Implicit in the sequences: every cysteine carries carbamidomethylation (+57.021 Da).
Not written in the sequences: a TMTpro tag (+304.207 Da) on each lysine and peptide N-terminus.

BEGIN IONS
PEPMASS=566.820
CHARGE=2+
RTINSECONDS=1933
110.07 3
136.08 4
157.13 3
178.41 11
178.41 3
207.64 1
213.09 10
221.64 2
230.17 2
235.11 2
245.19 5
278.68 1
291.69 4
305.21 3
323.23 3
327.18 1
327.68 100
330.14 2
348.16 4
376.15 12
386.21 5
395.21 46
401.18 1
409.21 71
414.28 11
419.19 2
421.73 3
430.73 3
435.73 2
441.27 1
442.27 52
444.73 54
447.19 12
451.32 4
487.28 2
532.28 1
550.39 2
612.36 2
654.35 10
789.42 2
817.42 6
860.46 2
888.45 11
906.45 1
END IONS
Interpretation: HPDYAIL
Conf.: likely
Alternative assignments: none
Annotated peaks: 409.21 -> b4++ | 444.73 -> b5++ | 442.27 -> b1+ | 376.15 -> PDY internal | 447.19 -> PDYA internal | 414.28 -> a1+ | 888.45 -> b5+ | 213.09 -> PD internal | 654.35 -> b3+ | 817.42 -> b4+ | 245.19 -> y2+ | 136.08 -> immonium Y | 110.07 -> immonium H | 305.21 -> intact tag | 789.42 -> a4+ | 860.46 -> a5+ | 435.73 -> b5-H2O++ | 235.11 -> YA internal

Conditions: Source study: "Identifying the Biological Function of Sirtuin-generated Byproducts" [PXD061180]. The sample comes from Homo sapiens. Sample conditions: strain: HCT116; material: cell lysate; extract: soluble fraction after 48-58 °C heat gradient; multiplexed treatments: water control, O-acetyl-ADP-ribose, ADP-ribose, nicotinamide, NAD, AMP (1 mM each). The digestion used trypsin. Data were collected with HCD fragmentation on Orbitrap Fusion Lumos.